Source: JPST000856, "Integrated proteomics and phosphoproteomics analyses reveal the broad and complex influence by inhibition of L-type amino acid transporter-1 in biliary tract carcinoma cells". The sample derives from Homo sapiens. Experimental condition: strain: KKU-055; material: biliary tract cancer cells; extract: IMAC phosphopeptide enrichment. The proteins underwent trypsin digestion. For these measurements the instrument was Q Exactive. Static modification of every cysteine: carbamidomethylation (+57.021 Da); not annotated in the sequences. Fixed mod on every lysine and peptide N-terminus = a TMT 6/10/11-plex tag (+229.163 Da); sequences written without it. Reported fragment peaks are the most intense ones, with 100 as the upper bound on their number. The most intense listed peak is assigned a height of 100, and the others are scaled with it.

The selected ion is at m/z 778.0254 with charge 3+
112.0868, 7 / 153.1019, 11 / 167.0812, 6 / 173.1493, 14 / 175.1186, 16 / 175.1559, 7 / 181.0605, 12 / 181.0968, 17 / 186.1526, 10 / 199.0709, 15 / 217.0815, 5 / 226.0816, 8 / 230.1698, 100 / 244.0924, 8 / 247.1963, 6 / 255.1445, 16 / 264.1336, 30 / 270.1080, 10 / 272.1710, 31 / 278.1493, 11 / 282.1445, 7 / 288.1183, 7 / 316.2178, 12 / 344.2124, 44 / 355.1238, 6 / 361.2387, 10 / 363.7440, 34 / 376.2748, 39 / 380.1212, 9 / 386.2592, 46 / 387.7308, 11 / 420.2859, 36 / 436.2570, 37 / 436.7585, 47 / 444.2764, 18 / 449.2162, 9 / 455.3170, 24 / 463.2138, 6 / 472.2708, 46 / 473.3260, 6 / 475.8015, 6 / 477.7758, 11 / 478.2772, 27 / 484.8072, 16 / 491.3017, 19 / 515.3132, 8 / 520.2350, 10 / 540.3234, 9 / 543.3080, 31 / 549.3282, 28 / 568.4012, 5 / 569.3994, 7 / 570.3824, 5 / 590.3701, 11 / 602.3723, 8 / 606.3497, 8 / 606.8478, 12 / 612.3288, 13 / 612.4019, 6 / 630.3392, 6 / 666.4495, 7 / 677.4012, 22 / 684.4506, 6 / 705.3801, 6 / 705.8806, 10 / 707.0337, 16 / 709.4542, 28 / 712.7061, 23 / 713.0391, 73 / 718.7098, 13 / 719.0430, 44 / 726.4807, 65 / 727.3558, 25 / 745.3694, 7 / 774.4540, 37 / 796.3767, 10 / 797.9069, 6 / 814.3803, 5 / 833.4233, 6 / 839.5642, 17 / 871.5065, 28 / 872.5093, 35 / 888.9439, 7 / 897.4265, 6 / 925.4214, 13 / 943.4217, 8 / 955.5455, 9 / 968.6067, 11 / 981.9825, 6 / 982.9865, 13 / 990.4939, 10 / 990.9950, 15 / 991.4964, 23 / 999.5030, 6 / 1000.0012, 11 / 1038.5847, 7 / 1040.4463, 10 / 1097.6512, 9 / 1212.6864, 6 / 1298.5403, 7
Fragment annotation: 112.0868 [immonium R-NH3]; 175.1186 [y_1+]; 230.1698 [cleaved tag]; 255.1445 [y_2-NH3+]; 272.1710 [y_2+]; 316.2178 [a_1+]; 344.2124 [b_1+]; 363.7440 [y_4++]; 420.2859 [y_5++]; 444.2764 [a_2+]; 472.2708 [b_2+]; 475.8015 [y_6-H2O++]; 484.8072 [y_6++]; 515.3132 [a_3+]; 540.3234 [y_7-H2O++]; 543.3080 [b_3+]; 549.3282 [y_7++]; 568.4012 [LPK internal]; 606.3497 [y_8++]; 606.8478 [y_8++ isotope]; 612.3288 [b_4-H3PO4+]; 612.4019 [y_3-NH3+]; 705.3801 [y_10-H3PO4++]; 705.8806 [y_10-H3PO4++ isotope]; 709.4542 [y_4-NH3+]; 726.4807 [y_4+]; 727.3558 [b_5-H3PO4+]; 745.3694 [precursor-H3PO4+++]; 839.5642 [y_5+]; 968.6067 [y_6+]; 1097.6512 [y_7+]
Candidate: NQAS[Phospho]DS[Phospho]ENEELPKPR
P(correct): 0.99
PTMs: phosphorylation on S4 and phosphorylation on S6 | Theoretical neutral mass: 2331.0551 Da | Mass error: -0.3 ppm | Matched intensity: 40% | Source protein: Protein IWS1 homolog (IWS1, Q96ST2) | Protein positions: 284-298 | Residues the ladder does not order: S4-E7, P12-K13